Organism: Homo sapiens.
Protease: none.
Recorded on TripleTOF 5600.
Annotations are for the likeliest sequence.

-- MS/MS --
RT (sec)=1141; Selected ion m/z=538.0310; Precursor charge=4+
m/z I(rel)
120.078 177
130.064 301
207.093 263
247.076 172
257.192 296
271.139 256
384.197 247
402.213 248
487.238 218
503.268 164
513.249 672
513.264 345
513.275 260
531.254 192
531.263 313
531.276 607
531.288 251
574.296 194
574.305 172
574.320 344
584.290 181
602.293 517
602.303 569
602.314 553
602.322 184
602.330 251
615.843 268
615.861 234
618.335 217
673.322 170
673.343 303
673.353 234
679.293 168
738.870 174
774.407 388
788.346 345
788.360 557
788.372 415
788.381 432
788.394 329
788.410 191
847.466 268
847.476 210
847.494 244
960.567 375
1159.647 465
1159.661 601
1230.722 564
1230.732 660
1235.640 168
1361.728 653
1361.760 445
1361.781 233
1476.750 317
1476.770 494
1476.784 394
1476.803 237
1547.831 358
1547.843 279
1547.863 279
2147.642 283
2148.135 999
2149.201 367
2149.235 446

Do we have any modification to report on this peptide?
Negative.

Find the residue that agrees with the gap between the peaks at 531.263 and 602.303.
Delta = 71.040; match: alanine (A) (residue mass 71.037).

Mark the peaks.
[(1361.728, "y11"), (1159.661, "y9"), (602.303, "b5"), (1230.722, "y10"), (1476.770, "y12"), (788.372, "b7"), (774.407, "y13++"), (960.567, "y7"), (1547.831, "y13"), (513.264, "b4-H2O"), (531.263, "b4"), (673.343, "b6"), (615.843, "y10++"), (271.139, "AAQ internal"), (402.213, "a3"), (618.335, "y4"), (847.476, "y6"), (531.254, "b10++"), (584.290, "b5-H2O"), (738.870, "y12++"), (574.305, "a5"), (503.268, "a4")]

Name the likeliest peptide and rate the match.
* RSWTAADMAAQITKRKWE | 99%